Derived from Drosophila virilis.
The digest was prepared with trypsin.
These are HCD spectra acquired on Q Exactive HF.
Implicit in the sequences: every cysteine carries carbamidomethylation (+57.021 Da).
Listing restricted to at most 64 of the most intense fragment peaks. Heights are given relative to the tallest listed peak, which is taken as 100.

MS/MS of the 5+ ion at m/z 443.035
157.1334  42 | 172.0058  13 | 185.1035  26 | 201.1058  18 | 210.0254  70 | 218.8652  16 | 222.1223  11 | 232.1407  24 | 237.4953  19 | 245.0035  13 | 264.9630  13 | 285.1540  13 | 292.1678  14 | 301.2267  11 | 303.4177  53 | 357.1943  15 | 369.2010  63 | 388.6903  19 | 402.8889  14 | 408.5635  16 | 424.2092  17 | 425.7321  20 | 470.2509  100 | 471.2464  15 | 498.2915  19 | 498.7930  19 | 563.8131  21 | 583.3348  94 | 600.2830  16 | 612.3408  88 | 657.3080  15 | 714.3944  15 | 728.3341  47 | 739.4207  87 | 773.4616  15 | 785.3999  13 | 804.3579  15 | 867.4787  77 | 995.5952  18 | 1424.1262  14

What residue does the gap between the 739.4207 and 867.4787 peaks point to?
Subtraction gives 128.0580, which matches the residue mass of glutamine (Q) (128.0586).

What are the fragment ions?
157.1334 (a2); 185.1035 (y3^2+); 232.1407 (y2); 292.1678 (y5^2+); 357.1943 (PMK internal); 369.2010 (y3); 408.5635 (y11^3+); 425.7321 (y8-17^2+); 470.2509 (y4); 498.2915 (y9^2+); 498.7930 (y9^2+ iso1); 563.8131 (y10^2+); 583.3348 (y5); 600.2830 (b12-17^2+); 612.3408 (y11^2+); 714.3944 (y13^2+); 739.4207 (y7); 867.4787 (y8)

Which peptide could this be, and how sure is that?
IAGGNDKQGFPMKQGVLTHGR
Reliability: 99%
Could also be: none in contention

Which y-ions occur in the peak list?
y2, y3, y4, y5, y7, y8, y9, y10, y11 and y13.

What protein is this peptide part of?
40S ribosomal protein S6 (Dvir\GJ15976, B4MAT3), residues 52 to 72.